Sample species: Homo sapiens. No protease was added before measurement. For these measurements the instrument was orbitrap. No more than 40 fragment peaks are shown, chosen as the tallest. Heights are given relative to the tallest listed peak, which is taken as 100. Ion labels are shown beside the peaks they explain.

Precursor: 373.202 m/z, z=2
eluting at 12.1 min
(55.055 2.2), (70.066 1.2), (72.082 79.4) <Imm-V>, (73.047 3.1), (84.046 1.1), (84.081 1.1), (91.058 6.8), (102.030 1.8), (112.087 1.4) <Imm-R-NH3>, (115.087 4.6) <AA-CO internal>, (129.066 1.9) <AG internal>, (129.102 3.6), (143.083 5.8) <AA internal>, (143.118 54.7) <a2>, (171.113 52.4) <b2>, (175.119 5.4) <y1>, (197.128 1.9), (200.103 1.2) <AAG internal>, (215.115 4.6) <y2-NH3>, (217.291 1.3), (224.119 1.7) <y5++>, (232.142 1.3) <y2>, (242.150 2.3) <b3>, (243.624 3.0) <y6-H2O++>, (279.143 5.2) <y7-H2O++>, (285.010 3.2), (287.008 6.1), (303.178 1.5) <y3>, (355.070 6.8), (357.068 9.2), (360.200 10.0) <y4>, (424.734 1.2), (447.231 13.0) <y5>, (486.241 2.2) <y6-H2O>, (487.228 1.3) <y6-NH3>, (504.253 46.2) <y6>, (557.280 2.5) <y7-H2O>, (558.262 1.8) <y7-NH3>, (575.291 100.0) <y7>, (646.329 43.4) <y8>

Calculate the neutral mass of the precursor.
With 1.00728 as the proton mass, (m/z − 1.00728) × 2 = 744.389 Da.

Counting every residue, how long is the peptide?
9 amino acid residues.

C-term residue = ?
Arginine [R].

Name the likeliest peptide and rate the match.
{"VAAGSGAGR": "almost certain, 99%"}

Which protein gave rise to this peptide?
Short transient receptor potential channel 4-associated protein (TRPC4AP, Q8TEL6), residues 6 to 14.

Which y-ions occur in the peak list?
y1, y2, y3, y4, y5, y6, y7 and y8.